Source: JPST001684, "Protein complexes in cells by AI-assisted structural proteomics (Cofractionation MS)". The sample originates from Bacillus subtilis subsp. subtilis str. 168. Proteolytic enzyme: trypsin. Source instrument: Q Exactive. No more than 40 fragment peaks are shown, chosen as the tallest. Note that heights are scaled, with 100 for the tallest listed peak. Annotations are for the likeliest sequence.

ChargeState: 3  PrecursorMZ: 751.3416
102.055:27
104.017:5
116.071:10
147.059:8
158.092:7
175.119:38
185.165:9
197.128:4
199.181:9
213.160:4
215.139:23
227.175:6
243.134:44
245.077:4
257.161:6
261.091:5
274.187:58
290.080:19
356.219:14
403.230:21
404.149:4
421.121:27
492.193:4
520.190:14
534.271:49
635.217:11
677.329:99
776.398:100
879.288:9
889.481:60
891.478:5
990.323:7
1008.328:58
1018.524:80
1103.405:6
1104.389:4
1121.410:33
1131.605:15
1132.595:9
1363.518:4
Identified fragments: 175.119 = y1 | 274.187 = y2 | 403.230 = y3 | 534.271 = y4 | 677.329 = y5 | 776.398 = y6 | 889.481 = y7 | 1018.524 = y8 | 1131.605 = y9 | 290.080 = b2 | 421.121 = b3 | 520.190 = b4 | 635.217 = b5 | 879.288 = b7 | 1008.328 = b8 | 1121.410 = b9 | 158.092 = y1-NH3 | 257.161 = y2-NH3 | 990.323 = b8-H2O | 1103.405 = b9-H2O | 147.059 = a1 | 492.193 = a4 | 185.165 = int(LV-CO) | 199.181 = int(LL-CO) | 213.160 = int(LV) | 215.139 = int(EL-CO) | 227.175 = int(LL) | 243.134 = int(EL) | 245.077 = int(DE) | 261.091 = int(ME) | 356.219 = int(ELL) | 404.149 = int(E[+14.0157]ME) | 102.055 = immonium E
Suggested sequence: C[+71.0371]DMVDDEELLELVE[+14.0157]MEVR, probability 40%
Measured neutral mass: 2251.003 Da